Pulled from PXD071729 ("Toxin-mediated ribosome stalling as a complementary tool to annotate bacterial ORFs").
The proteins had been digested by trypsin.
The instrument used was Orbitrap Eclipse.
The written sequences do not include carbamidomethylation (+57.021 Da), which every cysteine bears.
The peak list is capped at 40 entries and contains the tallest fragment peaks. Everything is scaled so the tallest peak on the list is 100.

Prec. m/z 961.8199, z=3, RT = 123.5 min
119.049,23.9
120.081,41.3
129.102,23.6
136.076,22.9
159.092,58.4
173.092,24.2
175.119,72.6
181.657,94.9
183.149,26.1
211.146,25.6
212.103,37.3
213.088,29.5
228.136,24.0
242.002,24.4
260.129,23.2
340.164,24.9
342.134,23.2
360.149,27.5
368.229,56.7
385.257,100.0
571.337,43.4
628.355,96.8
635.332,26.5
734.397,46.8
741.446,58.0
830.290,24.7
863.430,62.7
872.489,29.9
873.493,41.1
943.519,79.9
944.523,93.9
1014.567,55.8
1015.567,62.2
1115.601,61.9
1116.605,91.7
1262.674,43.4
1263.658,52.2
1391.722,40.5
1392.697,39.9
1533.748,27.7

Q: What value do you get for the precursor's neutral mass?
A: A neutral mass of 2882.438 Da follows from (m/z − 1.00728) × 3.

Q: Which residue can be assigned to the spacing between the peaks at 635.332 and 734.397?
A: The spacing comes out at 99.065. That corresponds to valine (V), residue mass 99.068.

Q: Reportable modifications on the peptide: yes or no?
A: No, nothing to report.

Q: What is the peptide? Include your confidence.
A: IAHNAGAVEVQTATEEFTAAMLGWPLR
Probability correct: 99%

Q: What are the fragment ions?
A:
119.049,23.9 [none]
120.081,41.3 [immonium F]
129.102,23.6 [none]
136.076,22.9 [none]
159.092,58.4 [immonium W]
173.092,24.2 [int. TA]
175.119,72.6 [y(1)]
181.657,94.9 [none]
183.149,26.1 [int. PL-CO]
211.146,25.6 [int. PL]
212.103,37.3 [none]
213.088,29.5 [none]
228.136,24.0 [int. VQ]
242.002,24.4 [none]
260.129,23.2 [none]
340.164,24.9 [none]
342.134,23.2 [none]
360.149,27.5 [none]
368.229,56.7 [y(3)-NH3]
385.257,100.0 [y(3)]
571.337,43.4 [y(4)]
628.355,96.8 [y(5)]
635.332,26.5 [b(7)]
734.397,46.8 [b(8)]
741.446,58.0 [y(6)]
830.290,24.7 [none]
863.430,62.7 [b(9)]
872.489,29.9 [y(7)]
873.493,41.1 [none]
943.519,79.9 [y(8)]
944.523,93.9 [y(8) 13C]
1014.567,55.8 [y(9)]
1015.567,62.2 [y(9) 13C]
1115.601,61.9 [y(10)]
1116.605,91.7 [none]
1262.674,43.4 [y(11)]
1263.658,52.2 [none]
1391.722,40.5 [y(12)]
1392.697,39.9 [none]
1533.748,27.7 [none]

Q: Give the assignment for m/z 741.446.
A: The ion at m/z 741.446 is y(6), corresponding to the last 6 residues (LGWPLR), charge 1+.

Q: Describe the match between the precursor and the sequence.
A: We calculate m/z 961.8201, so the error is -0.2 ppm.

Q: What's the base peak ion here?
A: The signal at m/z 385.257 corresponds to y(3), namely the last 3 residues (PLR), charge 1+.

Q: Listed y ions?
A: y1, y3, y4, y5, y6, y7, y8, y9, y10, y11 and y12.